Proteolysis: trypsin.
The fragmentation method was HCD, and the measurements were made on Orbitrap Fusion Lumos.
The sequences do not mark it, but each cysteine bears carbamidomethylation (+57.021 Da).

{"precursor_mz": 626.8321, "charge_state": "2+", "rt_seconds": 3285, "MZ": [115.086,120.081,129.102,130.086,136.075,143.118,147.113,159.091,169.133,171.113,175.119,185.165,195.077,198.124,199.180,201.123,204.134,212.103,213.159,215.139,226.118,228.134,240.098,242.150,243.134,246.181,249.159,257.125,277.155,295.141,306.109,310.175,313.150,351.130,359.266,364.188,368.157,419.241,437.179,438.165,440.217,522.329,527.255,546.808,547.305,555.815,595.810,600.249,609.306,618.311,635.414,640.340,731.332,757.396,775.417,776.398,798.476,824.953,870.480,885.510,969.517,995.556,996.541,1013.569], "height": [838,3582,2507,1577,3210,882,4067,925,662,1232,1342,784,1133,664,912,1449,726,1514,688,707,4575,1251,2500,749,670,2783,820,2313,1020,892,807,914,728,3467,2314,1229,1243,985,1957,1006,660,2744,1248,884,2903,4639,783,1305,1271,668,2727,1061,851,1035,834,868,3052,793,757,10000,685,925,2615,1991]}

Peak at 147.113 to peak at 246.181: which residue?
The difference is 99.068, which corresponds to valine (V), residue mass 99.068.

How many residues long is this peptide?
10 residues.

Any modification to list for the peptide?
Yes: formylation on the N-terminus.

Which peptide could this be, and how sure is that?
(+27.99)-NPQSYLYLVK
Match confidence: 0.85
Next best: none

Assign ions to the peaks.
y1 147.113 | y2 246.181 | y3 359.266 | y4 522.329 | y5 635.414 | y6 798.476 | y7 885.510 | y8 1013.569 | y9 2+ 555.815 | b2 240.098 | b3 368.157 | b6 731.332 | y1-H2O 129.102 | y1-NH3 130.086 | y8-H2O 995.556 | y8-NH3 996.541 | y9-H2O 2+ 546.808 | y9-NH3 2+ 547.305 | b3-NH3 351.130 | b4-H2O 437.179 | b4-NH3 438.165 | a2 212.103 | int. LV-CO 185.165 | int. PQ-CO 198.124 | int. LV 213.159 | int. PQ 226.118 | int. YL-CO 249.159 | int. YL 277.155 | int. PQS-H2O 295.141 | int. PQS 313.150 | int. SYL 364.188 | int. YLY 440.217 | immonium Y 136.075

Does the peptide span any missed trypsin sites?
Missed cleavages: none.

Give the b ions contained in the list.
b2, b3 and b6.

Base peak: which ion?
The ion observed at m/z 885.510 is y7. It represents the last 7 residues (SYLYLVK), charge 1+.